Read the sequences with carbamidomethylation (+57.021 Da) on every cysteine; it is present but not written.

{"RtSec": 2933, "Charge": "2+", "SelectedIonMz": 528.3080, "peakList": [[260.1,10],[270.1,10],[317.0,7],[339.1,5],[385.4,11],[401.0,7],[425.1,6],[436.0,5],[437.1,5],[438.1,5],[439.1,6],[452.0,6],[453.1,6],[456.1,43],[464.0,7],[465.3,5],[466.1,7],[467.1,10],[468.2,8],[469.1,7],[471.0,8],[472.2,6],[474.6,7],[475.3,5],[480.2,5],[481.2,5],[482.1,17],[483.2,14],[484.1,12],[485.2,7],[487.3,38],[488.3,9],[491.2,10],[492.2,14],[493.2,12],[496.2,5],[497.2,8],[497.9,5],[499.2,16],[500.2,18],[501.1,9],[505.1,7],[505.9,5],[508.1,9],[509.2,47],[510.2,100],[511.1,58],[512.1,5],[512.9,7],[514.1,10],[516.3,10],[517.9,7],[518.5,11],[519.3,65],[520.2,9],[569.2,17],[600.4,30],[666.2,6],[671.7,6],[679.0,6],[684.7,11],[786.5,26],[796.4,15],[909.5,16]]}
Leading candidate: [+27.9949]-LQDAINILK
Confidence: 90%
Mods: formylation on the N-terminus
Molecular formula: C47H82N12O15
Intensity explained: 33%
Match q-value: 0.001
Protein match: Leucine-rich PPR motif-containing protein, mitochondrial (LRPPRC, P42704)
Location: 764-772
Species: Homo sapiens
Neutral mass: 1054.601 Da
Residues whose order the peaks leave open: L1-Q2, D3-A4, N6-I7
Peak assignments: y2 (260.1), y4 (487.3), y5 (600.4), y7 (786.5), b2 (270.1), b4 (456.1), b5 (569.2), b7 (796.4), b8 (909.5), b4-NH3 (439.1), b6-NH3 (666.2), p-H2O^2 (519.3), y4 isotope (488.3)

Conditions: Organism(s): Homo sapiens. Cells expressing Flag-p62-K264Q lysed in NP40 buffer; Flag-M2 bead affinity purification; interacting proteins identified by LC-MS/MS on an LTQ Orbitrap Elite. The proteins had been digested by trypsin. Measured on LTQ Orbitrap Elite (CID). MS2 resolution: low (0.5 m/z tolerance).